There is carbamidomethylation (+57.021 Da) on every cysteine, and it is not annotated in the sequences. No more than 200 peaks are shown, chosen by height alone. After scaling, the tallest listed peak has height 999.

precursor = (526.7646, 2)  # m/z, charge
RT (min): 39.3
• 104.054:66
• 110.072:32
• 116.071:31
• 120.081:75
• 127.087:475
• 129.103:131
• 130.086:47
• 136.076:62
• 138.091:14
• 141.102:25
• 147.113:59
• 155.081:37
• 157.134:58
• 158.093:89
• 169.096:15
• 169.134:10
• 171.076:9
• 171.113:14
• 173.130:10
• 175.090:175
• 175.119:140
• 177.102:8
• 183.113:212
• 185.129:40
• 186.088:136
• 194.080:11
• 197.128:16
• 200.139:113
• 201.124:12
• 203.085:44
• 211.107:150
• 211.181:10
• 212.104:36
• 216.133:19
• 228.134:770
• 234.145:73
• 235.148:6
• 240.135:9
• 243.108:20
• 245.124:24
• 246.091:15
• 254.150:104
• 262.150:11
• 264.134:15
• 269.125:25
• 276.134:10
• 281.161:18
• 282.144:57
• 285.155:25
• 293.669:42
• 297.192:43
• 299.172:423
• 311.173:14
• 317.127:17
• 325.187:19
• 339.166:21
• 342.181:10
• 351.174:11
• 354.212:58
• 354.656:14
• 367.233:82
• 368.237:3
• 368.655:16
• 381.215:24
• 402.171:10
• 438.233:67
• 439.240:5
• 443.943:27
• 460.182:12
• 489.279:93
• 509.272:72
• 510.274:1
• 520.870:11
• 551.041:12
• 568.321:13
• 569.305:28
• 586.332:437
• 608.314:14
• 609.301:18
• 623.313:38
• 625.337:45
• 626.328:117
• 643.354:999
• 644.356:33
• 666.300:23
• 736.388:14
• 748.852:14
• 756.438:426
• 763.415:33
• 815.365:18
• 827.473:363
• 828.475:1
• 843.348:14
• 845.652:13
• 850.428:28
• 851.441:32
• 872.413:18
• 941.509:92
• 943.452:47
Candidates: {"AMNLNAGFSK": "90%"}
Mods: none; Molecular formula: C45H73N13O14S; Calculated mass: 1051.5121 Da; Bond coverage: 8 of 9; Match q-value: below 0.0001; From protein: Beta-1,4-mannooligosaccharide phosphorylase (FUT82_11530, A0A0B7GW87); Location: 69-78
Peaks accounted for: 175.090 a2; 129.103 y1-H2O; 120.081 imm. F; 234.145 y2; 509.272 y5; 438.233 y4; 104.054 imm. M; 147.113 y1; 130.086 y1-NH3; 203.085 b2; 623.313 y6; 381.215 y3; 216.133 y2-H2O; 317.127 b3; 235.148 y2 M+1; 439.240 y4 M+1; 510.274 y5 M+1

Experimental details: Sample details: material: cell pellet. The digestion used trypsin. The instrument used was Q Exactive.